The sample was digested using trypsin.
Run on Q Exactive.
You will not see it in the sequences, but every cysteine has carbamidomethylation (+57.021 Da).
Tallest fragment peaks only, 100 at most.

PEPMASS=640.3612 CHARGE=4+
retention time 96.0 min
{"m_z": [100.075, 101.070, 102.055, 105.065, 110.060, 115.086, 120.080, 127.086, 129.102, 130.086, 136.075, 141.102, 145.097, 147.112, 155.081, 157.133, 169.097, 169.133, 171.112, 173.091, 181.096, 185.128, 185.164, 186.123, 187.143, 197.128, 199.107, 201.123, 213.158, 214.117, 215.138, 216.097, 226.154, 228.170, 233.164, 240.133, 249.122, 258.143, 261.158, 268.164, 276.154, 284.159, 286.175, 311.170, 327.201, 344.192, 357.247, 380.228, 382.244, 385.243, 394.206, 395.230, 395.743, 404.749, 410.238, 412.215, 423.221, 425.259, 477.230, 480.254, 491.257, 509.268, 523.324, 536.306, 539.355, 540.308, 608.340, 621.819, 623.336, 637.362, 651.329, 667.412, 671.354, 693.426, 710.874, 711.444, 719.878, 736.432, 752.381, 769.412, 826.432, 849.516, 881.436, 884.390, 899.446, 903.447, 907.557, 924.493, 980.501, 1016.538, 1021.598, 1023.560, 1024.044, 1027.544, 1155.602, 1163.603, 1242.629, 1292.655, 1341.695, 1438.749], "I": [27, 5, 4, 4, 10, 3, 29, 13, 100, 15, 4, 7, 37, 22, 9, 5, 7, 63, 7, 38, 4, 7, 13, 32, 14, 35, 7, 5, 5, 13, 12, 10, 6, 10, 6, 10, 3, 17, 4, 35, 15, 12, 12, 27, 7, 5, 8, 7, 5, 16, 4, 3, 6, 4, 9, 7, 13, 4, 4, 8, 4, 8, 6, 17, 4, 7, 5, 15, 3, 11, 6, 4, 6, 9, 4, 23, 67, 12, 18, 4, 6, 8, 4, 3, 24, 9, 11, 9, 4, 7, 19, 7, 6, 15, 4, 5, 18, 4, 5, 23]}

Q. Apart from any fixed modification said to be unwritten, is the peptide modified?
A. The answer is no.

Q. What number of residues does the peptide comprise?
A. A total of 23 residues.

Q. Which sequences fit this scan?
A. ATLVKPTPVNVPVSQKFTDLFEK
Estimated confidence: near certain

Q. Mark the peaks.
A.
* 129.10 = y1-H2O+
* 719.88 = y12++
* 169.13 = internal PV-CO
* 173.09 = b2+
* 145.10 = a2+
* 268.16 = b3-H2O+
* 197.13 = internal PV
* 186.12 = internal VN-CO
* 120.08 = immonium F
* 311.17 = internal PVN
* 899.45 = y7+
* 1438.75 = y12+
* 147.11 = y1+
* 1021.60 = b10+
* 752.38 = y6+
* 1242.63 = y10+
* 536.31 = y4+
* 258.14 = y2-H2O+
* 385.24 = b4+
* 130.09 = y1-NH3+
* 276.15 = y2+
* 621.82 = y10++
* 1027.54 = y8+
* 187.14 = internal TL-CO
* 214.12 = internal VN
* 423.22 = y3+
* 185.16 = internal LV-CO
* 286.18 = b3+
* 215.14 = internal TL
* 284.16 = internal PVS
* 907.56 = b9+
* 216.10 = internal SQ
* 228.17 = internal VK
* 693.43 = b7-H2O+
* 410.24 = internal PVNV
* 155.08 = b2-H2O+
* 924.49 = y16++
* 509.27 = internal PTPVN
* 357.25 = a4+
* 480.25 = y12+++
* 171.11 = internal PT-CO
* 540.31 = internal PVSQK
* 412.22 = internal TPVN
* 199.11 = internal PT
* 327.20 = internal KPT
* 671.35 = y11++
* 226.15 = internal KP
* 651.33 = y5+
* 395.74 = b8-H2O++
* 826.43 = y14++
* 233.16 = internal LF-CO
* 101.07 = immonium Q
* 608.34 = internal PTPVNV
* 213.16 = internal LV
* 1341.70 = y11+
* 344.19 = internal SQK
* 881.44 = y7-H2O+
* 261.16 = internal LF
* 181.10 = internal PT-H2O
* 710.87 = y12-H2O++
* 491.26 = internal SQKF
* 404.75 = b8++
* 1155.60 = y9+
* 102.06 = immonium E
* 769.41 = y13++
* 477.23 = internal FTDL
* 249.12 = internal FT

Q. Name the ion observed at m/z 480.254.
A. The peak at m/z 480.254 is y12+++: the last 12 residues (PVSQKFTDLFEK), charge 3+.